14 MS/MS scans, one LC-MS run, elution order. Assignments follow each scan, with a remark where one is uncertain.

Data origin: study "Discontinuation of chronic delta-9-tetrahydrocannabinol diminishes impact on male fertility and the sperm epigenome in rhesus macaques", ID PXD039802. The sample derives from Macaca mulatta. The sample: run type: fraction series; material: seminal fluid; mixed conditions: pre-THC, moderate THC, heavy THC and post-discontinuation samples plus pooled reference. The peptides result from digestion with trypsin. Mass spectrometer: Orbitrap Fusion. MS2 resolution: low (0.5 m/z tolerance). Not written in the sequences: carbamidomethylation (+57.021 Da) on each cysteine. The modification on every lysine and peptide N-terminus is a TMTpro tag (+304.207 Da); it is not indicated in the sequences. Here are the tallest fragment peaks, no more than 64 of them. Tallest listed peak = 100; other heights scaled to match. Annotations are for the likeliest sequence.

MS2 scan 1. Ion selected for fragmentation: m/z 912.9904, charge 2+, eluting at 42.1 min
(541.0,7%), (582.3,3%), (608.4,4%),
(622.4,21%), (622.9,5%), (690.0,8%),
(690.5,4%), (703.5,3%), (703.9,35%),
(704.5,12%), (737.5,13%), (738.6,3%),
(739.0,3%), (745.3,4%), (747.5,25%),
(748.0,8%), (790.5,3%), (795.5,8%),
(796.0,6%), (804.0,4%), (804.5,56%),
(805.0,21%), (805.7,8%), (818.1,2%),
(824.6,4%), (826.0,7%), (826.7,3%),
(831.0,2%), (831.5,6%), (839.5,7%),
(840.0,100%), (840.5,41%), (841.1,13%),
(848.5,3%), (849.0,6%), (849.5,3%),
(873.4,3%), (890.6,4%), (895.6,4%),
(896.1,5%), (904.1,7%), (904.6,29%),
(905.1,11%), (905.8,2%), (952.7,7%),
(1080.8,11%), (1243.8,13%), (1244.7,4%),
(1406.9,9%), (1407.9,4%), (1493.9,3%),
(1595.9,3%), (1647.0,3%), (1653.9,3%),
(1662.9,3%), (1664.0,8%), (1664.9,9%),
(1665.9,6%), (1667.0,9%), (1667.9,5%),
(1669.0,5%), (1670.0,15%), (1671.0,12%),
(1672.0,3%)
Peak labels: 582.3 is y5, 745.3 is y6 +Y, 873.4 is y7 +Q, 737.5 is b1 +K, 824.6 is b2 +S, 952.7 is b3 +Q, 1080.8 is b4 +Q, 1243.8 is b5 +Y, 622.4 is b5++, 1406.9 is b6 +Y, 703.9 is b6++, 1493.9 is b7 +S, 747.5 is b7++, 804.5 is b8++ +N, 840.0 is b9++ +A, 904.1 is parent-H2O++, 738.6 is b1 isotope, 1244.7 is b5 isotope, 1407.9 is b6 isotope
Rank 1: KSQQYYSNAQ
Confidence in the match: 99%

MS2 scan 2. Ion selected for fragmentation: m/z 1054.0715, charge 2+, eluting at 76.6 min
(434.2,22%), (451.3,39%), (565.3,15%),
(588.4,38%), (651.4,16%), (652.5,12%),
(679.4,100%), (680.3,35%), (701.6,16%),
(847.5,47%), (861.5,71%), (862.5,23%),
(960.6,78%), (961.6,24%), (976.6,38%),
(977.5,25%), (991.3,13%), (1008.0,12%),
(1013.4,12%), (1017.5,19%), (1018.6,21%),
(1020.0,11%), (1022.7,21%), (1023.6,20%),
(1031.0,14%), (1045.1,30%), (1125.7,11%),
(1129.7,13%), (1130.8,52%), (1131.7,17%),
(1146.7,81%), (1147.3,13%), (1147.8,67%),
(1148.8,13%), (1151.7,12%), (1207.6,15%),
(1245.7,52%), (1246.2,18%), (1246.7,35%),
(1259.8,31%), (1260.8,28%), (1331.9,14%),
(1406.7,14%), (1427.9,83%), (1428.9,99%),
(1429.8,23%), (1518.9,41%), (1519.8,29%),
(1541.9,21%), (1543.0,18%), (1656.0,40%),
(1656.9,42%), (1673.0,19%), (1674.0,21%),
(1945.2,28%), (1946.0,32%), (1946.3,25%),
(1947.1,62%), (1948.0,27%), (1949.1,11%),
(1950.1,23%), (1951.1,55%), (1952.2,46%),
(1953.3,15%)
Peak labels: 451.3 is y1 +K, 588.4 is y2 +H, 701.6 is y3 +L, 861.5 is y4 +C, 976.6 is y5 +D, 1146.7 is y7 +GI, 1259.8 is y8 +L, 1427.9 is y10 +PA, 1541.9 is y11 +N, 1673.0 is y12 +M, 434.2 is b1 +E, 565.3 is b2 +M, 679.4 is b3 +N, 847.5 is b5 +PA, 960.6 is b6 +L, 1017.5 is b7 +G, 1130.8 is b8 +I, 1245.7 is b9 +D, 1518.9 is b11 +CL, 1656.0 is b12 +H, 1129.7 is y7-NH3, 651.4 is a3, 680.3 is b3 isotope, 862.5 is y4 isotope, 961.6 is b6 isotope, 977.5 is y5 isotope, 1131.7 is b8 isotope, 1260.8 is y8 isotope, 1519.8 is b11 isotope, 1543.0 is y11 isotope, 1656.9 is b12 isotope, 1674.0 is y12 isotope
Rank 1: EMNPALGIDCLHK at M+1
Confidence in the match: 99%

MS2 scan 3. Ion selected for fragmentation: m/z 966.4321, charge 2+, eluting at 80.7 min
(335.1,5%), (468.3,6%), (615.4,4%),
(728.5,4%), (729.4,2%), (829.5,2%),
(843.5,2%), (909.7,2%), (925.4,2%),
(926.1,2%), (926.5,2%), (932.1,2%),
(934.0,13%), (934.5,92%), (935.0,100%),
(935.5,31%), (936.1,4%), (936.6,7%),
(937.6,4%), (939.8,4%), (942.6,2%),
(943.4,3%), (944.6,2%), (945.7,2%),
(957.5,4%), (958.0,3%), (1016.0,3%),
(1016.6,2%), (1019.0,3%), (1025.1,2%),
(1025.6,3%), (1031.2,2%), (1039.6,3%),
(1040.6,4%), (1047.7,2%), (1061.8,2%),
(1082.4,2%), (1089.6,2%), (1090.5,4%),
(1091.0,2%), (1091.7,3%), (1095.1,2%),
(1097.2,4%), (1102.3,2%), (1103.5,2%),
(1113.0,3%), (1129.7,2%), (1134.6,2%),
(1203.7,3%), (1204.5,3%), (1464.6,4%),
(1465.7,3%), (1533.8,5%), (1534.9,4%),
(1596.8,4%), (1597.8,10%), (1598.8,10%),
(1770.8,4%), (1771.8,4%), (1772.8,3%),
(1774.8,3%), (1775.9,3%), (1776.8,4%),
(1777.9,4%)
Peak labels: -
Rank 1: unidentified

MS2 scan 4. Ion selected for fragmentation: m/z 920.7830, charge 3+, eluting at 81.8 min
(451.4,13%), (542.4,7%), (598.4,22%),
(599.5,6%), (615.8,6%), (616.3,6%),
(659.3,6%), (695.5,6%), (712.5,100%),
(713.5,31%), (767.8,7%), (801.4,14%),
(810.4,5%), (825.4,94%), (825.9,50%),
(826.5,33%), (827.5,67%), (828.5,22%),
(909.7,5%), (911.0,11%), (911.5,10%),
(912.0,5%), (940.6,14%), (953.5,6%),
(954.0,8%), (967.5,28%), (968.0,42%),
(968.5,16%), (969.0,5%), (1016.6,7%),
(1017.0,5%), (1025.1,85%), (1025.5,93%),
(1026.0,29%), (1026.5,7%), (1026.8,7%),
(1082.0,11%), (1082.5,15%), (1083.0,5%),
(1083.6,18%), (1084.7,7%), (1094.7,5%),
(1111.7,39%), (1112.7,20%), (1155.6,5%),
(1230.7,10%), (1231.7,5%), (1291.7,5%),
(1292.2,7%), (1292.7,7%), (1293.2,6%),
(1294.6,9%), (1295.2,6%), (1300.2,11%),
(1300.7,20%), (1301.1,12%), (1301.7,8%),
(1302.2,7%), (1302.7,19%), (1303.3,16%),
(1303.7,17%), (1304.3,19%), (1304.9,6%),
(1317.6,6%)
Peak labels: 451.4 is y1 +K, 598.4 is y2 +F, 712.5 is y3 +N, 827.5 is y4 +N[Deamidated], 940.6 is y5 +L, 1111.7 is y7 +GN, 1083.6 is b6, 542.4 is b6++, 1230.7 is b7 +F, 615.8 is b7++, 1317.6 is b8 +S, 659.3 is b8++, 767.8 is b10++ +GC, 825.4 is b11++ +D, 911.0 is b13++ +GN, 1025.1 is b15++ +LN[Deamidated], 1082.0 is b16++ +N, 1155.6 is b17++ +F, 695.5 is y3-NH3, 810.4 is y4-NH3, 953.5 is y14-H2O++, 1300.7 is b8-NH3, 967.5 is b14++ or b5-NH3, 599.5 is y2 isotope, 713.5 is y3 isotope, 828.5 is y4 isotope, 1084.7 is b6 isotope, 1112.7 is y7 isotope, 1231.7 is b7 isotope
Rank 1: RCESFVFSGCDGNLN[Deamidated]NFK
Confidence in the match: 95%

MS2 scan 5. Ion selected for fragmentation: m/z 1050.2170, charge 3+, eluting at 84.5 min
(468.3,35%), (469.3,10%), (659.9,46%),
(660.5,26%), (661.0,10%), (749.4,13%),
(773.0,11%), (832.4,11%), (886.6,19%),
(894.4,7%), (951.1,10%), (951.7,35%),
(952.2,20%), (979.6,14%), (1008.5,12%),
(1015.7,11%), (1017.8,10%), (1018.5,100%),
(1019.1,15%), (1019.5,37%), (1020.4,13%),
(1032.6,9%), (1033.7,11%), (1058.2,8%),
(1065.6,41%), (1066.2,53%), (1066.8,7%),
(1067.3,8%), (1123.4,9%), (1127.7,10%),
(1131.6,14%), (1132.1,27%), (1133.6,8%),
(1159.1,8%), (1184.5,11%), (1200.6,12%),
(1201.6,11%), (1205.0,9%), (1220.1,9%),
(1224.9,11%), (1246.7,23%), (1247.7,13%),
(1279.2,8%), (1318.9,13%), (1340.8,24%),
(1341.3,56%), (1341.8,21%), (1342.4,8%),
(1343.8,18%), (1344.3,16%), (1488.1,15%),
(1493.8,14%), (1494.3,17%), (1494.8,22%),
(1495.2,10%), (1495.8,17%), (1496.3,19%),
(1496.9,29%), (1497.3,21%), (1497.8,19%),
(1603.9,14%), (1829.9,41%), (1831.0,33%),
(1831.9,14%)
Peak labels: 832.4 is y8, 1018.5 is y9 +W, 1133.6 is y10 +D, 1246.7 is y11 +I, 1603.9 is y14 +NQD, 1829.9 is y16 +PE, 1131.6 is y17++ +K, 1200.6 is y18++ +H, 1340.8 is y21++ +PAL, 468.3 is b1 +Y, 886.6 is b5, 1318.9 is b6 +K, 659.9 is b6++, 951.7 is b11++, 1008.5 is b12++ +I, 1065.6 is b13++ +D, 1159.1 is b14++ +W, 1279.2 is b17++ +GAL, 1343.8 is b18++ +E, 773.0 is b8++ or b14+++, 469.3 is b1 isotope, 1247.7 is y11 isotope, 1831.0 is y16 isotope
Rank 1: YPALHKPENQDIDWGALEGETR at M+1
Confidence in the match: 85%

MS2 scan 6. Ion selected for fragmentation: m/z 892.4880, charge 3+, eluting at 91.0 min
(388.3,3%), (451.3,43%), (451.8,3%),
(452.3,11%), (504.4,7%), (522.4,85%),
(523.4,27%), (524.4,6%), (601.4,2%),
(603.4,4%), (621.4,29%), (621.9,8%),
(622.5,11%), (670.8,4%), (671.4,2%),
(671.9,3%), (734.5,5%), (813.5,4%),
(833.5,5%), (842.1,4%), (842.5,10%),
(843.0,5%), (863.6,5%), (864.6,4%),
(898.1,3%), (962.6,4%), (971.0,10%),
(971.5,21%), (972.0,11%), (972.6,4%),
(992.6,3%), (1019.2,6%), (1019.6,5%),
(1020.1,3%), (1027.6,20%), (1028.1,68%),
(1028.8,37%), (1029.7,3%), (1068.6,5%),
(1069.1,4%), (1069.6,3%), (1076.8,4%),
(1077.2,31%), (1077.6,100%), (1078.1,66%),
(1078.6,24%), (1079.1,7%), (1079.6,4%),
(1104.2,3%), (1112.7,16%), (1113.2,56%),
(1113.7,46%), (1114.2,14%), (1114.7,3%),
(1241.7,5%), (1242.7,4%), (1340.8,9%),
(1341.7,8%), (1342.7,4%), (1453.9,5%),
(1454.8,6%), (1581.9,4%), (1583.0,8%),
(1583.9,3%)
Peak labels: 451.3 is y1 +K, 522.4 is y2 +A, 621.4 is y3 +V, 734.5 is y4 +L, 863.6 is y5 +E, 992.6 is y6 +E, 971.0 is y14++, 621.9 is b9++, 671.4 is b10++ +V, 1454.8 is b11 +L, 1583.0 is b12 +Q, 842.5 is b13++ +T, 1028.1 is b16++ +EEL, 1077.6 is b17++ +V, 1113.2 is b18++ +A, 504.4 is y2-H2O, 603.4 is y3-H2O, 833.5 is b13-H2O++, 1019.2 is b16-H2O++, 1068.6 is b17-H2O++, 1104.2 is b18-H2O++, 523.4 is y2 isotope, 1583.9 is b12 isotope
Rank 1: TQGGSQ[Deamidated]TNYVLQTEELVAK
Confidence in the match: 40%
Lower-ranked matches: TQGGSQTN[Deamidated]YVLQTEELVAK [20%]; TQ[Deamidated]GGSQTNYVLQTEELVAK [15%]; TQGGSQTNYVLQTEELVAK at M+1 [5%]

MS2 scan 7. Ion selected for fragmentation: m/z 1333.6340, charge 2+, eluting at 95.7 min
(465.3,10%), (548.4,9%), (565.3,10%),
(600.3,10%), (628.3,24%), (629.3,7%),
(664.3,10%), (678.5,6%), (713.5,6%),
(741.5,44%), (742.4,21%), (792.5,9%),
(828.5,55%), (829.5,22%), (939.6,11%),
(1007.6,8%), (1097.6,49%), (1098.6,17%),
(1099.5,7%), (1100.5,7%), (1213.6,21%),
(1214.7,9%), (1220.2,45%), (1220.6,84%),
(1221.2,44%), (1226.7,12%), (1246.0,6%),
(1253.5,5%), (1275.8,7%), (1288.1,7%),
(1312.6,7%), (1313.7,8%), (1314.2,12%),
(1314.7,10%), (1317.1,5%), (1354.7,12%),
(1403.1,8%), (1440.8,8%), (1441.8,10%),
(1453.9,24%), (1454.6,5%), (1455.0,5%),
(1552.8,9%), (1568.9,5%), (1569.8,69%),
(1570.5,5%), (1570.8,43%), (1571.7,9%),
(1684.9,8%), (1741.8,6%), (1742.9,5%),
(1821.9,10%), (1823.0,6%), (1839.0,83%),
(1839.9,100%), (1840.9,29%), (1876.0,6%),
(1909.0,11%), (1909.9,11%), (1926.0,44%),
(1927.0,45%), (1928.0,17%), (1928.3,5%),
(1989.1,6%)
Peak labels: 565.3 is y4, 678.5 is y5 +I, 792.5 is y6 +N, 939.6 is y7 +F, 1213.6 is y9 +NC, 1312.6 is y10 +V, 1440.8 is y11 +Q, 1569.8 is y12 +E, 1684.9 is y13 +D, 1741.8 is y14 +G, 1839.0 is y15 +P, 1926.0 is y16 +S, 465.3 is b1 +C, 628.3 is b2 +Y, 741.5 is b3 +L, 828.5 is b4 +S, 1097.6 is b7 +PGD, 1226.7 is b8 +E, 1354.7 is b9 +Q, 1453.9 is b10 +V, 1989.1 is b14, 548.4 is y4-NH3, 1552.8 is y12-NH3, 1821.9 is y15-NH3, 1909.0 is y16-NH3, 600.3 is a2, 713.5 is a3, 629.3 is b2 isotope, 742.4 is b3 isotope, 829.5 is b4 isotope, 1098.6 is b7 isotope, 1214.7 is y9 isotope, 1742.9 is y14 isotope, 1823.0 is y15-NH3 isotope, 1839.9 is y15 isotope, 1909.9 is y16-NH3 isotope, 1927.0 is y16 isotope
Rank 1: CYLSPGDEQVNCFNINYLR
Confidence in the match: 99%

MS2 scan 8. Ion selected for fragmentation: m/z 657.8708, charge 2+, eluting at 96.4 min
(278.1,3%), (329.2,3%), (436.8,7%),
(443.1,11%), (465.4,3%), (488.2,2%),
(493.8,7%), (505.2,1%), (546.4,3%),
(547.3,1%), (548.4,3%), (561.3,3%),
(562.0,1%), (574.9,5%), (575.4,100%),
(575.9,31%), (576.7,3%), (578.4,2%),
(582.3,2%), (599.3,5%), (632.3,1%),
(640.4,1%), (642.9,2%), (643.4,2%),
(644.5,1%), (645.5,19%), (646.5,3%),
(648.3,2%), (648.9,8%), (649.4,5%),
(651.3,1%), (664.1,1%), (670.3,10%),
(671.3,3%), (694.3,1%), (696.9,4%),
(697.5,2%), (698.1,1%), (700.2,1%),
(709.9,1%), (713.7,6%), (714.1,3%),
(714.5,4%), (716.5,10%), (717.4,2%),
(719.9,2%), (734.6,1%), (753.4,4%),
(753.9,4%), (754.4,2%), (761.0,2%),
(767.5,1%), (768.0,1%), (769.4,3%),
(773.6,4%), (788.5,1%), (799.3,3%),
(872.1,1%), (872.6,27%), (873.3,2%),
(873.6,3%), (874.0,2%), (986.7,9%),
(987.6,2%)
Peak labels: 329.2 is y2 +YF, 443.1 is y3 +N, 599.3 is y5 +GV, 670.3 is y6 +A, 769.4 is y7 +V, 546.4 is b2 +QI, 645.5 is b3 +V, 716.5 is b4 +A, 773.6 is b5 +G, 872.6 is b6 +V, 986.7 is b7 +N, 582.3 is y5-NH3, 648.9 is parent-H2O++, 547.3 is b2 isotope, 646.5 is b3 isotope, 671.3 is y6 isotope, 717.4 is b4 isotope, 987.6 is b7 isotope
Rank 1: QIVAGVNYF
Confidence in the match: 99%

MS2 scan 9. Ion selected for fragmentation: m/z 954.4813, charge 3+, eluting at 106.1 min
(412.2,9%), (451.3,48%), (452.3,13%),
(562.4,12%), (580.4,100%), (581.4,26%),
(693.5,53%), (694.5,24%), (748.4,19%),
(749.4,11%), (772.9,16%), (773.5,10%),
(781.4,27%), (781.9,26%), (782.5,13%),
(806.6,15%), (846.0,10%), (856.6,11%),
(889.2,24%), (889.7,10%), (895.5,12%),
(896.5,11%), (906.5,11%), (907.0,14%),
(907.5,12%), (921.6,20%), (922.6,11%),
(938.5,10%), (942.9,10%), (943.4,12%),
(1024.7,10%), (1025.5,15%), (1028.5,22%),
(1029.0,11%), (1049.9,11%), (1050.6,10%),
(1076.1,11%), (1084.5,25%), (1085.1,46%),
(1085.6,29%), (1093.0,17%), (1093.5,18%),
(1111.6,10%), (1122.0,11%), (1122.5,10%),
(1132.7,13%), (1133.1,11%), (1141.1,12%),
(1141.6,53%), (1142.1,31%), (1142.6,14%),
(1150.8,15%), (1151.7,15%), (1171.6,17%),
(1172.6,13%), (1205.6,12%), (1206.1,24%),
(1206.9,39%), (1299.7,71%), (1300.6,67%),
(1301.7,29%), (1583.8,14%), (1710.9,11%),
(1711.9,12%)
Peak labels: 451.3 is y1 +K, 580.4 is y2 +E, 693.5 is y3 +L, 806.6 is y4 +L, 921.6 is y5 +D, 1150.8 is y7 +TQ, 781.4 is y10++ +PWQ, 846.0 is y11++ +Q[Deamidated], 1122.0 is y15++, 748.4 is b3 +EWQ, 895.5 is b4 +F, 1024.7 is b5 +E, 1171.6 is b6 +M[Oxidation], 1583.8 is b9 +Q[Deamidated]PW, 1711.9 is b10 +Q, 856.6 is b10++, 907.0 is b11++ +T, 1028.5 is b13++ +QD, 1085.1 is b14++ +L, 1141.6 is b15++ +L, 562.4 is y2-H2O, 1076.1 is b14-H2O++, 1132.7 is y7-H2O or b15-H2O++, 452.3 is y1 isotope, 581.4 is y2 isotope, 694.5 is y3 isotope, 749.4 is b3 isotope, 922.6 is y5 isotope, 1172.6 is b6 isotope
Rank 1: EWQFEM[Oxidation]Q[Deamidated]PWQTQDLLEK
Confidence in the match: 60%
Lower-ranked matches: EWQ[Deamidated]FEM[Oxidation]QPWQTQDLLEK [15%]; EWQFEM[Oxidation]QPWQ[Deamidated]TQDLLEK [15%]; EWQFEM[Oxidation]QPWQTQ[Deamidated]DLLEK [5%]
The fragments leave the site open.

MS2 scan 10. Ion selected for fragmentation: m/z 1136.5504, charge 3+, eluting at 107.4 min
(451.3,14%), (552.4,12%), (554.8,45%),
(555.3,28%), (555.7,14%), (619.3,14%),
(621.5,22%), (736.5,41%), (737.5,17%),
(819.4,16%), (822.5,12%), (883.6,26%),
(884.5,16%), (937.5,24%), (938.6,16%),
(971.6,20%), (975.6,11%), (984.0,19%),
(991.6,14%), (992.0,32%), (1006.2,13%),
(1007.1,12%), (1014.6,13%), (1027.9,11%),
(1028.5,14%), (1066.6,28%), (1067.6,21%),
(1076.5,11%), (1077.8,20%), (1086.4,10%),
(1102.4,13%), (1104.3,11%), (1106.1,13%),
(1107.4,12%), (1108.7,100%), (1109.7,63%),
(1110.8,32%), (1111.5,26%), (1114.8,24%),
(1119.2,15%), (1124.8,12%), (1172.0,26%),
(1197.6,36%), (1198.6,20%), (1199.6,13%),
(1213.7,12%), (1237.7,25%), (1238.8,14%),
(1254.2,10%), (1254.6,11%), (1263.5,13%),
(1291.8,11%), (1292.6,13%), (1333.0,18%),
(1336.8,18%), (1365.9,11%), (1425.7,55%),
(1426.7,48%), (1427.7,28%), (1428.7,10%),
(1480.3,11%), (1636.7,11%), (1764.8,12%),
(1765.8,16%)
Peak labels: 451.3 is y1 +K, 621.5 is y3 +GL, 736.5 is y4 +D, 883.6 is y5 +F, 1108.7 is y8 +PGA, 554.8 is y8++, 1237.7 is y9 +E, 991.6 is y16++, 1077.8 is y18++ +GN[Deamidated], 1106.1 is y19++ +G, 1172.0 is y20++ +M, 1292.6 is y22++ +IE, 937.5 is b5, 1066.6 is b6 +E, 1197.6 is b7 +M, 1254.6 is b8 +G, 1636.7 is b12, 1765.8 is b13 +E, 984.0 is b15++ +NS, 1336.8 is b22++, 1254.2 is b21-H2O++, 737.5 is y4 isotope, 884.5 is y5 isotope, 938.6 is b5 isotope, 1067.6 is b6 isotope, 1109.7 is y8 isotope, 1198.6 is b7 isotope, 1238.8 is y9 isotope
Rank 1: NMNCIEMGGN[Deamidated]PLENSGFEPGAFDGLK
Confidence in the match: 55%
Lower-ranked matches: NMNCIEMGGNPLEN[Deamidated]SGFEPGAFDGLK [15%]; NMNCIEMGGNPLENSGFEPGAFDGLK at M+1 [10%]

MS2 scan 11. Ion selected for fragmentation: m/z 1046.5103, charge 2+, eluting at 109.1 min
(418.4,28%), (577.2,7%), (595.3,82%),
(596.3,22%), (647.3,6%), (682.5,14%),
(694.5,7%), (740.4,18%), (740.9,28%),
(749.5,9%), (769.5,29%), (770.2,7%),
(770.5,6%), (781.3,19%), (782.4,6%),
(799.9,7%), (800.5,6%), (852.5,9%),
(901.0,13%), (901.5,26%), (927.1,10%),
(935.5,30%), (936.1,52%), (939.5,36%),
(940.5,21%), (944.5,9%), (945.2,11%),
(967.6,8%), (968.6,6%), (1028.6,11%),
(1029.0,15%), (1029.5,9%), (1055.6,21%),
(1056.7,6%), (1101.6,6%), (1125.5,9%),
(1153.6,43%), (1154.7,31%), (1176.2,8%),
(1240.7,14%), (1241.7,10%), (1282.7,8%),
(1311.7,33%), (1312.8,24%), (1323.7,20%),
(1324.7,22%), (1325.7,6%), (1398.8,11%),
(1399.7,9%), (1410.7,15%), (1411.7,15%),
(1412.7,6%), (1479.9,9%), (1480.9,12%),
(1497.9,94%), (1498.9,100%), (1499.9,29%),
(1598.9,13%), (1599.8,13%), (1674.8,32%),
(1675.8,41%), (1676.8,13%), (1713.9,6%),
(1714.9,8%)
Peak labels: 595.3 is y5, 694.5 is y6 +V, 781.3 is y7 +S, 852.5 is y8 +A, 939.5 is y9 +S, 1125.5 is y10 +W, 1323.7 is y12 +PT, 1410.7 is y13 +S, 1674.8 is y15 +YT, 418.4 is b1 +I, 682.5 is b3 +YT, 769.5 is b4 +S, 967.6 is b6 +PT, 1153.6 is b7 +W, 1240.7 is b8 +S, 1311.7 is b9 +A, 1398.8 is b10 +S, 1497.9 is b11 +V, 1598.9 is b12 +T, 1713.9 is b13 +D, 577.2 is y5-H2O, 1479.9 is b11-H2O, 596.3 is y5 isotope, 782.4 is y7 isotope, 940.5 is y9 isotope, 1154.7 is b7 isotope, 1241.7 is b8 isotope, 1312.8 is b9 isotope, 1399.7 is b10 isotope, 1411.7 is y13 isotope, 1498.9 is b11 isotope, 1599.8 is b12 isotope, 1675.8 is y15 isotope, 1714.9 is b13 isotope
Rank 1: IYTSPTWSASVTDSSW
Confidence in the match: 99%

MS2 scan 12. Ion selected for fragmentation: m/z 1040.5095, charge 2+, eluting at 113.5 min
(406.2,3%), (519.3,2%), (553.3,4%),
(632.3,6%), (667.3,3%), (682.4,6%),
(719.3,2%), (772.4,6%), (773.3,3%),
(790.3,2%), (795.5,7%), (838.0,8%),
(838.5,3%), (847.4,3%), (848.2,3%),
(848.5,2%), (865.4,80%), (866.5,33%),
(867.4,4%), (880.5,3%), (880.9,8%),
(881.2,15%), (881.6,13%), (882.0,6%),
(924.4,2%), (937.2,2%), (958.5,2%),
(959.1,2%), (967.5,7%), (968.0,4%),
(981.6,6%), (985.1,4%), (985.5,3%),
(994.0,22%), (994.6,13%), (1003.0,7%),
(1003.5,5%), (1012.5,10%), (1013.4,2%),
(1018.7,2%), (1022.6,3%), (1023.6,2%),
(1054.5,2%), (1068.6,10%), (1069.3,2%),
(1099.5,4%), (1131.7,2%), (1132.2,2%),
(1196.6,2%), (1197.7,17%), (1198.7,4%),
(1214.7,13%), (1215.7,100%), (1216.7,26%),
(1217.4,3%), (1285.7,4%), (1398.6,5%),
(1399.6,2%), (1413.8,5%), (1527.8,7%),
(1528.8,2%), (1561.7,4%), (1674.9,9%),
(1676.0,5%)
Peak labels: 553.3 is y6, 667.3 is y7 +N, 865.4 is y9 +PT, 1012.5 is y10 +F, 1099.5 is y11 +S, 1214.7 is y12 +D, 1285.7 is y13 +A, 1398.6 is y14 +L, 1561.7 is y15 +Y, 519.3 is b2 +TL, 682.4 is b3 +Y, 795.5 is b4 +L, 981.6 is b6 +AD, 1068.6 is b7 +S, 1215.7 is b8 +F, 1413.8 is b10 +PT, 1527.8 is b11 +N, 847.4 is y9-H2O, 1196.6 is y12-H2O, 1197.7 is b8-H2O, 838.5 is a5, 1674.9 is b12 or y16, 1013.4 is y10 isotope, 1198.7 is b8-H2O isotope, 1216.7 is b8 isotope, 1399.6 is y14 isotope, 1528.8 is b11 isotope
Rank 1: TLYLADSFPTNFGDSAG
Confidence in the match: 98%

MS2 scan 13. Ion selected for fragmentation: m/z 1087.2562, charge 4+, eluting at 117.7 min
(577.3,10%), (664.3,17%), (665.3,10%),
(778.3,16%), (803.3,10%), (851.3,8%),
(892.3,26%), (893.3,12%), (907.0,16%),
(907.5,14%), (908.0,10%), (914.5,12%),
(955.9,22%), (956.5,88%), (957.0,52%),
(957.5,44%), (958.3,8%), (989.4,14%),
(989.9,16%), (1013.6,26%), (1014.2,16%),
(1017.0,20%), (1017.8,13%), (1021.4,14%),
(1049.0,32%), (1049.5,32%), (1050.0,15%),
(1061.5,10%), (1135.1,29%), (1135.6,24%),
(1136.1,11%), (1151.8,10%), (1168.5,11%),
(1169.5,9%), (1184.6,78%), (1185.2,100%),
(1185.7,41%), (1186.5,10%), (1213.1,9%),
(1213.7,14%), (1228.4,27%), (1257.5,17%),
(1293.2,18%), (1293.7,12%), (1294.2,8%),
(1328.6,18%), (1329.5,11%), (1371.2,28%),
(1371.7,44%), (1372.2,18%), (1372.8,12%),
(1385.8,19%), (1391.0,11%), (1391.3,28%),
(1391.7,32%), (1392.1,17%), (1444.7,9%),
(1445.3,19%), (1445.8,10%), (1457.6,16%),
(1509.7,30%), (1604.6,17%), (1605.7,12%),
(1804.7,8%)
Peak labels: 577.3 is y4, 664.3 is y5 +S, 778.3 is y6 +N, 892.3 is y7 +N, 1021.4 is y8 +E, 1168.5 is y9 +F, 1328.6 is y10 +C, 1457.6 is y11 +E, 1604.6 is y12 +F, 989.4 is y16++, 907.0 is b13++, 956.5 is b14++ +V, 1013.6 is b15++ +N, 1049.5 is b16++ +A, 1135.1 is b18++ +GD, 1184.6 is b19++ +V, 1213.1 is b20++ +G, 1293.2 is b21++ +C, 1371.2 is b23++ +GV, 1444.7 is b24++ +F, 1509.7 is b25++ +E, 1385.8 is b10-NH3, 665.3 is y5 isotope, 893.3 is y7 isotope, 1169.5 is y9 isotope, 1329.5 is y10 isotope, 1605.7 is y12 isotope
Rank 1: LSLQNTAEIQHCLVNAGDVGCGVFECFENNSCEIR at M+1
Confidence in the match: 65%
Lower-ranked matches: LSLQN[Deamidated]TAEIQHCLVNAGDVGCGVFECFENNSCEIR [5%]

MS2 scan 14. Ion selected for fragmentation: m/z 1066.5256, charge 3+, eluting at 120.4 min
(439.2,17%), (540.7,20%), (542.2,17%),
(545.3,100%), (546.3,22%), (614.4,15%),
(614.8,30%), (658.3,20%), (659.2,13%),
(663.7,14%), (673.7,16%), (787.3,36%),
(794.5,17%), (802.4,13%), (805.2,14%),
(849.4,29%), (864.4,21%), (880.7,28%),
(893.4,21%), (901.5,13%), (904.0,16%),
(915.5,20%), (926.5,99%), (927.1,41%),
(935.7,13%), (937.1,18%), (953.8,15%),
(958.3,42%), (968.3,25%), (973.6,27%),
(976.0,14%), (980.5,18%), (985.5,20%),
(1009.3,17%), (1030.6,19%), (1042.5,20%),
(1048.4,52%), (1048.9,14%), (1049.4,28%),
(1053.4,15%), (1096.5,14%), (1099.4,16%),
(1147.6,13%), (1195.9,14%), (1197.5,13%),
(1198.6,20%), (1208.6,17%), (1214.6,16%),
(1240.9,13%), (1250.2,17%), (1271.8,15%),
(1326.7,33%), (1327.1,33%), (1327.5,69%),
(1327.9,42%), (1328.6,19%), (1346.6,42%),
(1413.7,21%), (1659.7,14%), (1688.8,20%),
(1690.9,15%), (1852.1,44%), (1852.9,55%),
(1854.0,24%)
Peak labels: 545.3 is y5, 658.3 is y6 +L, 787.3 is y7 +E, 973.6 is y9 +SV, 1346.6 is y12 +PEF, 673.7 is y12++, 893.4 is y15++ +FQY, 1326.7 is b9, 1413.7 is b10 +S, 1688.8 is b12 +FQ, 1852.1 is b13 +Y, 926.5 is b13++, 1327.5 is b20++, 1030.6 is b15-H2O++, 1147.6 is b17-H2O++, 546.3 is y5 isotope, 1852.9 is b13 isotope
Rank 1: EIM[Oxidation]ASEVFVSFQYPEFSVELPN[Deamidated]TGR
Confidence in the match: 85%